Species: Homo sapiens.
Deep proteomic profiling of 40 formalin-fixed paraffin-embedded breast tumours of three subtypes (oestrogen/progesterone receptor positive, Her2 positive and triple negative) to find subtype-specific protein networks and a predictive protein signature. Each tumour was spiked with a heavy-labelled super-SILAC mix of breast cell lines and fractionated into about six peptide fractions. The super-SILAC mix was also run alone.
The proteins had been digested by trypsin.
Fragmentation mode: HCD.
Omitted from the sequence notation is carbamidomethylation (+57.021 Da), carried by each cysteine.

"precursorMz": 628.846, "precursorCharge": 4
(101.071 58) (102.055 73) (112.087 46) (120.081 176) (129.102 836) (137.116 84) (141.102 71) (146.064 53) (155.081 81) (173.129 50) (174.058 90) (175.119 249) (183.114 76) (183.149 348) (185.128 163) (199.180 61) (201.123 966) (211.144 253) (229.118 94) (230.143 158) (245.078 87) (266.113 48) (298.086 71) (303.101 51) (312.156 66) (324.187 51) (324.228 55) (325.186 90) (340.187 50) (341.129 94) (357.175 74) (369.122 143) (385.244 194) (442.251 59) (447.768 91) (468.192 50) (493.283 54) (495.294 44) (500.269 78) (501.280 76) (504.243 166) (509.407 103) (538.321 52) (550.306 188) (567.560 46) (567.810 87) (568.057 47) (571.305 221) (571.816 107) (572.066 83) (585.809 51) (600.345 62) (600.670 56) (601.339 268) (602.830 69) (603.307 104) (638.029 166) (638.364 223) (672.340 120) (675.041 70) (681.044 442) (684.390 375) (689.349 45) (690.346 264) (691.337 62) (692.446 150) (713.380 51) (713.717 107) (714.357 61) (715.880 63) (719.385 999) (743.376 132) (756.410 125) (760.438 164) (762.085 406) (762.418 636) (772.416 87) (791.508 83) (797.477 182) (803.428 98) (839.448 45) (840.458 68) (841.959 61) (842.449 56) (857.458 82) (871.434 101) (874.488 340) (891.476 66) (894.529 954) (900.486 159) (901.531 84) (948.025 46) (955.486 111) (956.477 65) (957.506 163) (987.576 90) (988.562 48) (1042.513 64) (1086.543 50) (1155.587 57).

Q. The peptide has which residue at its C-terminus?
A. R = arginine.

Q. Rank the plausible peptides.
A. DLKDEIVRLNDSILQATEQRR (confidence 0.99)

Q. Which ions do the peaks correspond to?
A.
ion	m/z
y1 +R	175.12
y3++ +QR	230.14
y8++	501.28
y10++ +SI	601.34
y12++ +ND	715.88
y13++ +L	772.42
y16+++ +IVR	638.03
y17+++ +E	681.04
y18+++ +D	719.39
y19+++ +K	762.09
y19++++	571.82
b2 +DL	229.12
b13++	756.41
y3-NH3	442.25
y5-NH3	672.34
y6-NH3	743.38
y7-NH3	871.43
y14-NH3++	841.96
y15-NH3++	891.48
y16-NH3++	948.03
b3-NH3	340.19
a2	201.12
imm(Q)	101.07
imm(E)	102.06
imm(R-NH3)	112.09
y19++++ 13C	572.07
y16+++ 13C	638.36
y19+++ 13C	762.42